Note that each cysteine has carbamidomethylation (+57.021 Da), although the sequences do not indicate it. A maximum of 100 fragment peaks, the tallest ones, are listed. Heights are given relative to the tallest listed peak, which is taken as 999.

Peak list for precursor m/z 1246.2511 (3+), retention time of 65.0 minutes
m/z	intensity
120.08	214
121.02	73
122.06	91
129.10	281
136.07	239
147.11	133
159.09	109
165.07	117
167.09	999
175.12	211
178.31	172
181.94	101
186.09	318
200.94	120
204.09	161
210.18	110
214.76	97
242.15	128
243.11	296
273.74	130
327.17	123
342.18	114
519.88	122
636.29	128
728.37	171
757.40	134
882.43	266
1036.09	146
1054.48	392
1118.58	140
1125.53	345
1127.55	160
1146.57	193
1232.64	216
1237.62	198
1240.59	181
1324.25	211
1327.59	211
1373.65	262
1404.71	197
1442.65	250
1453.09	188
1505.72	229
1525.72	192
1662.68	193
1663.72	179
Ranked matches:
* NAGVEGSLIVEKIM[+15.9949]QSSSEVGYDAMAGDFVNM[+15.9949]VEK 90%
Explained intensity: 39%
Backbone bonds with an ion: 11 of 34
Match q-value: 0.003
Protein's organism: Homo sapiens
Observed mass: 3735.731 Da
Residues the ladder does not order: N1-A2, E5-L8, I9-V20, G21-Y22, A24-M25, G27-D28, F29-E34
Fragment matches: y9 at 1054.48; y10 at 1125.53; b2 at 186.09; b3 at 243.11; y1-H2O at 129.10; y7 at 882.43; y13 at 1442.65; immonium Y at 136.07; immonium F at 120.08; y12 at 1327.59; y15 at 1662.68; p-NH3³⁺ at 1240.59; b8 at 728.37; y1 at 147.11; b4 at 342.18

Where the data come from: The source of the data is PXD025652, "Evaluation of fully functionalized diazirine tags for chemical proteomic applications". Sample: Homo sapiens. The proteins were cleaved with trypsin. The mass spectrometer used was Orbitrap Fusion Lumos, with HCD as the fragmentation method.